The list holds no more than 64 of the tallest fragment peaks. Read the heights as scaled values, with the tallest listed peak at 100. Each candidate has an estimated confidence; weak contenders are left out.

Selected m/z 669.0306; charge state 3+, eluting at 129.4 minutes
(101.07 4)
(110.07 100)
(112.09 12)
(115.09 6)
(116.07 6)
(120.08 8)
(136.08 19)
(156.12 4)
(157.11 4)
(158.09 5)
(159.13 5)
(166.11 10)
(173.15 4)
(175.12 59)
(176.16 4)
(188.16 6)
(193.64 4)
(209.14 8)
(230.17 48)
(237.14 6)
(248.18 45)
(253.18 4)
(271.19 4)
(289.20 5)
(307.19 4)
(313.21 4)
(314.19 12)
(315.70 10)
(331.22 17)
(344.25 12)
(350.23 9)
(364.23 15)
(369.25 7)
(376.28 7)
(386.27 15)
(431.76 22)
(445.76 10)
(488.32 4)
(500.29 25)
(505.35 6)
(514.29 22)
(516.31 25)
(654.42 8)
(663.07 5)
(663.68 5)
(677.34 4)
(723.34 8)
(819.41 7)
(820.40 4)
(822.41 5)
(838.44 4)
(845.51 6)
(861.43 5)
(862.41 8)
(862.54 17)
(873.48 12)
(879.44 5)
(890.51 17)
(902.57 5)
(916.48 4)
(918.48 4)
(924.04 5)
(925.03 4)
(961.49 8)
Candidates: {"[TMT6plex]-RFPPYHVGQTFDRR": "99%"}
Modifications: a TMT 6/10/11-plex tag on the N-terminus | Theoretical neutral mass: 2004.0645 Da | Backbone bonds with an ion: 8 of 13 | Species: Mus musculus | Residues whose order the peaks leave open: F2-P3, G8-D12
Marked peaks:
(101.07 4) <Imm-Q>
(110.07 100) <Imm-H>
(112.09 12) <Imm-R-NH3>
(115.09 6) <unassigned>
(116.07 6) <unassigned>
(120.08 8) <Imm-F>
(136.08 19) <Imm-Y>
(156.12 4) <unassigned>
(157.11 4) <y1-H2O>
(158.09 5) <y1-NH3>
(159.13 5) <unassigned>
(166.11 10) <y2^2>
(173.15 4) <unassigned>
(175.12 59) <y1>
(176.16 4) <unassigned>
(188.16 6) <unassigned>
(193.64 4) <b1^2>
(209.14 8) <internal-HV-CO>
(230.17 48) <intact tag>
(237.14 6) <internal-HV>
(248.18 45) <unassigned>
(253.18 4) <unassigned>
(271.19 4) <unassigned>
(289.20 5) <unassigned>
(307.19 4) <b3-NH3^2>
(313.21 4) <y2-H2O>
(314.19 12) <y2-NH3>
(315.70 10) <b3^2>
(331.22 17) <y2>
(344.25 12) <unassigned>
(350.23 9) <unassigned>
(364.23 15) <b4^2>
(369.25 7) <unassigned>
(376.28 7) <unassigned>
(386.27 15) <b1>
(431.76 22) <unassigned>
(445.76 10) <b5^2>
(488.32 4) <unassigned>
(500.29 25) <unassigned>
(505.35 6) <a2>
(514.29 22) <b6^2>
(516.31 25) <b2-NH3>
(654.42 8) <unassigned>
(663.07 5) <unassigned>
(663.68 5) <unassigned>
(677.34 4) <y5-NH3>
(723.34 8) <unassigned>
(819.41 7) <unassigned>
(820.40 4) <unassigned>
(822.41 5) <unassigned>
(838.44 4) <unassigned>
(845.51 6) <unassigned>
(861.43 5) <y7-H2O>
(862.41 8) <y7-NH3>
(862.54 17) <unassigned>
(873.48 12) <b5-NH3>
(879.44 5) <y7>
(890.51 17) <b5>
(902.57 5) <unassigned>
(916.48 4) <unassigned>
(918.48 4) <unassigned>
(924.04 5) <unassigned>
(925.03 4) <unassigned>
(961.49 8) <y8-NH3>

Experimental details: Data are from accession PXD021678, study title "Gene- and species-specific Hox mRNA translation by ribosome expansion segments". Sample source (organism): Mus musculus. Sample details: strain: C3H/10T1/2; material: cell lysate; extract: 4xS1m aptamer RNA pulldown, RNase A eluate. The peptides come from proteins digested with trypsin. Instrument: LTQ Orbitrap Elite (fragmentation by HCD).